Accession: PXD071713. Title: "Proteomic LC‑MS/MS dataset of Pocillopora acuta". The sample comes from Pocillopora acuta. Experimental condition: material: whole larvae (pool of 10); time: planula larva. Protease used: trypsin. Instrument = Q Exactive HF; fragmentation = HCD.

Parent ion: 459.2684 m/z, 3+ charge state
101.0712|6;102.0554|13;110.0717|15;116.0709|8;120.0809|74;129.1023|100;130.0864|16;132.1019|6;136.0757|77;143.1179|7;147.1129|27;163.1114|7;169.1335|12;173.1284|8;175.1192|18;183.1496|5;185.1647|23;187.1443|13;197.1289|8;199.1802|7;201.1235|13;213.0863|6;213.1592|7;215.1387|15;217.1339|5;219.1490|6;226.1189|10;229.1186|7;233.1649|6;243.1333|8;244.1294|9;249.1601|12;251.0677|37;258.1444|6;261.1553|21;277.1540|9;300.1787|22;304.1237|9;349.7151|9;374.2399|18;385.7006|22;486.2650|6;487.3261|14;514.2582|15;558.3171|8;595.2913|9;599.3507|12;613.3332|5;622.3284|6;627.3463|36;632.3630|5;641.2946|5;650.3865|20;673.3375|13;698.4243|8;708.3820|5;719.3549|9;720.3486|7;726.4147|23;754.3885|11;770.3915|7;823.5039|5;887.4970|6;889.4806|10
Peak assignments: {"y1": 147.1129, "y2": 261.1553, "y3": 374.2399, "y4": 487.3261, "y5": 650.3865, "b2": 229.1186, "b4": 514.2582, "b5": 627.3463, "b6": 726.4147, "b7": 889.4806, "y1-H2O": 129.1023, "y1-NH3": 130.0864, "y2-NH3": 244.1294, "a2": 201.1235, "a4": 486.2650, "a5": 599.3507, "a6": 698.4243, "Imm-E": 102.0554, "Imm-Y": 136.0757}
Putative IDs:
1. IDRELVYLLNK | 99%
Modifications: none
Calculated monoisotopic mass: 1374.7871 Da
Mass error: -2.7 ppm
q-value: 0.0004
Stretches of unproven order: I1-D2, R3-E4